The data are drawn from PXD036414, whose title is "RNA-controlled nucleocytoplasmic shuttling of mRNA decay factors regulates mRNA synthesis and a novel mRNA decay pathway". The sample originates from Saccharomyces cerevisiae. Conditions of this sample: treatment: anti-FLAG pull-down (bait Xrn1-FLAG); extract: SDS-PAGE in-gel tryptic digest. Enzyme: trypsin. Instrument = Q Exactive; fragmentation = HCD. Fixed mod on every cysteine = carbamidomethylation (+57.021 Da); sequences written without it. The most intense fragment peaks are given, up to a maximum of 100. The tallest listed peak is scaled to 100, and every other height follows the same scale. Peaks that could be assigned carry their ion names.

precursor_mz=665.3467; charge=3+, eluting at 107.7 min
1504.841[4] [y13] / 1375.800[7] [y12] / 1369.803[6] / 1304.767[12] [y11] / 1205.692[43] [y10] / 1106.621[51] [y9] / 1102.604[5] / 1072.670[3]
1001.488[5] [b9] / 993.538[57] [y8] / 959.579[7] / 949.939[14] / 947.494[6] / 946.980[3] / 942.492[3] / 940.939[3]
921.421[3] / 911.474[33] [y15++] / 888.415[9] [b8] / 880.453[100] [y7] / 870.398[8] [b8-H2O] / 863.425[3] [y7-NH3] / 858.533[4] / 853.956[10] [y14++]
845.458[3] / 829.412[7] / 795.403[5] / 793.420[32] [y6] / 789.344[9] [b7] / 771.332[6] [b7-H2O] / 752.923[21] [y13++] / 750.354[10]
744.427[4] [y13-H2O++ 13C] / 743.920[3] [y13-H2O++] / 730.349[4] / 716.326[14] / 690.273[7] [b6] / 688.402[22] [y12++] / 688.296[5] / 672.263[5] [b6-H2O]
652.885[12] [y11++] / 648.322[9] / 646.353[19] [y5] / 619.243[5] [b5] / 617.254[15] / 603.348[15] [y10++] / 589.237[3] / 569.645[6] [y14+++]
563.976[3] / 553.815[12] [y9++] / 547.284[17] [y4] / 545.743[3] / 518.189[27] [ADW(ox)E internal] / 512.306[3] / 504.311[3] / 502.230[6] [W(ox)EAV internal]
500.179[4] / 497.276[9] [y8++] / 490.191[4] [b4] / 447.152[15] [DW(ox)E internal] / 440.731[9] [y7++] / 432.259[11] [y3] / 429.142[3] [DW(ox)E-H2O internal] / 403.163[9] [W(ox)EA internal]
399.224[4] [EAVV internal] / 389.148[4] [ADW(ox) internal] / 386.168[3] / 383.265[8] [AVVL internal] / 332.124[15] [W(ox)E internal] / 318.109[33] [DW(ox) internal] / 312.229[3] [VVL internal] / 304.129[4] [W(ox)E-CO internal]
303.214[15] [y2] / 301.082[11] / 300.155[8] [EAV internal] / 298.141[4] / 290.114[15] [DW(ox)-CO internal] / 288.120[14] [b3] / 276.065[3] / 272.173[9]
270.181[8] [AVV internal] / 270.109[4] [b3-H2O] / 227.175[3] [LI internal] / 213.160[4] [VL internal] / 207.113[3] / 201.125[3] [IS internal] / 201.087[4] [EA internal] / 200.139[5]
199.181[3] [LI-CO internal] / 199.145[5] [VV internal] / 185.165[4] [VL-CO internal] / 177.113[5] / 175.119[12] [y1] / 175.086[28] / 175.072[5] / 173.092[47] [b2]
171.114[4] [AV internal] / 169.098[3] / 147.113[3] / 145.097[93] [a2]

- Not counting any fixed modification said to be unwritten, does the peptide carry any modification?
  Affirmative: oxidation on W4.

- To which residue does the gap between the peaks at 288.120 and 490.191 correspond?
  The spacing of 202.071 matches tryptophan (W) with oxidation, whose residue mass is 202.074.

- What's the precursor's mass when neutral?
  It comes to 1993.018 Da, via (m/z − 1.00728) × 3.

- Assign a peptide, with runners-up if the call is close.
  #1 TADW(ox)EAVVLISFVDEKR	90%